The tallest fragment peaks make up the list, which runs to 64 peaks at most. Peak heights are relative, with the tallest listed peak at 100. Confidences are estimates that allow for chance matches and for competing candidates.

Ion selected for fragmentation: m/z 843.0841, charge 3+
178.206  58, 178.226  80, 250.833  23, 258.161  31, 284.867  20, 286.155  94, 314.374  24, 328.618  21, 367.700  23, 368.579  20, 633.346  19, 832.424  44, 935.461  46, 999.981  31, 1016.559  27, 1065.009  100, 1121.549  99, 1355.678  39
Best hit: VWIMQNETGISHDAIAQESK[+114.0429]R - 0.90
Modified residues: a diglycine remnant of ubiquitin on K20
Formula: C107H171N33O36S
Share of listed intensity explained: 60%
Bond coverage: 6 of 20
Protein match: Zinc finger CCCH domain-containing protein 7A (ZC3H7A, Q8IWR0)
Location: 660-680
Protein's organism: Homo sapiens
Measured neutral mass: 2526.230 Da
Interpreted peaks:
m/z 258.16: a(2)
m/z 286.16: b(2)
m/z 832.42: y(6)
m/z 935.46: y(16)++
m/z 1016.56: y(8)
m/z 1065.01: y(18)++
m/z 1121.55: y(19)++
m/z 1355.68: y(11)

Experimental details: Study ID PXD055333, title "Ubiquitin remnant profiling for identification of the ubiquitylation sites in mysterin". The sample was prepared from Homo sapiens. The study maps ubiquitylation sites in the ubiquitin ligase mysterin by ubiquitin remnant (K-ε-GG) profiling. HEK293T cells transiently expressed FLAG-tagged wild-type mysterin or its RING finger, RZ finger, ATPase, or combined mutants, or an empty mock control, each in duplicate. The sample: strain: HEK293T; material: cells; genotype: mysterin RING finger and RZ finger mutant (H4014N/H4509A) overexpression; extract: K-ε-GG ubiquitin remnant peptide enrichment. For digestion, trypsin was used. Instrument = Orbitrap Fusion Lumos; fragmentation = HCD.